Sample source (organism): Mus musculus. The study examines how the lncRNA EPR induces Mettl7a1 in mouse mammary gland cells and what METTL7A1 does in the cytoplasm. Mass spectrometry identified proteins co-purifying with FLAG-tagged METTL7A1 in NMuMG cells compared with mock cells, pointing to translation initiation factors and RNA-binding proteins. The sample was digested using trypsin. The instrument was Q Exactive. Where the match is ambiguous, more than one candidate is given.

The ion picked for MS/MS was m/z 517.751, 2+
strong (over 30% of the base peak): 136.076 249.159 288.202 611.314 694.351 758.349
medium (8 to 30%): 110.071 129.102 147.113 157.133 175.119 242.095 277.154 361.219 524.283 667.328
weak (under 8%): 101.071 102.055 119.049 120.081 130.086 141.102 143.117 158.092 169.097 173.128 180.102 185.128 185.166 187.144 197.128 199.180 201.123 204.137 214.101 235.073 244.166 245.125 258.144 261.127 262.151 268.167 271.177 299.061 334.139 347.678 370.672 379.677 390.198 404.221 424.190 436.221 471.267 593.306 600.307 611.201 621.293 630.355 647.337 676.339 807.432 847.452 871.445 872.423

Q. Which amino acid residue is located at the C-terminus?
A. R (arginine).

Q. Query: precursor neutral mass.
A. That works out to 1033.487 Da: (m/z − 1.00728) × 2.

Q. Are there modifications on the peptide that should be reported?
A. Yes. Modification list: oxidation on M3.

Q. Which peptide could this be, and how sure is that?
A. YIM[Oxidation]SYVSR
Posterior probability: 99%

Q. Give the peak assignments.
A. 136.076 imm(Y), 158.092 y1-17, 175.119 y1, 235.073 int. M[Oxidation]S, 245.125 y2-17, 249.159 a2, 261.127 int. IM[Oxidation], 262.151 y2, 277.154 b2, 347.678 y6-64^2+, 361.219 y3, 370.672 y6-18^2+, 379.677 y6^2+, 404.221 y7-64^2+, 424.190 b3, 436.221 y7^2+, 524.283 y4, 593.306 y5-18, 611.314 y5, 694.351 y6-64, 758.349 y6, 807.432 y7-64

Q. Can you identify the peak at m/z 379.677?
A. You are looking at y6^2+ at m/z 379.677, which corresponds to the last 6 residues (MSYVSR), charge 2+.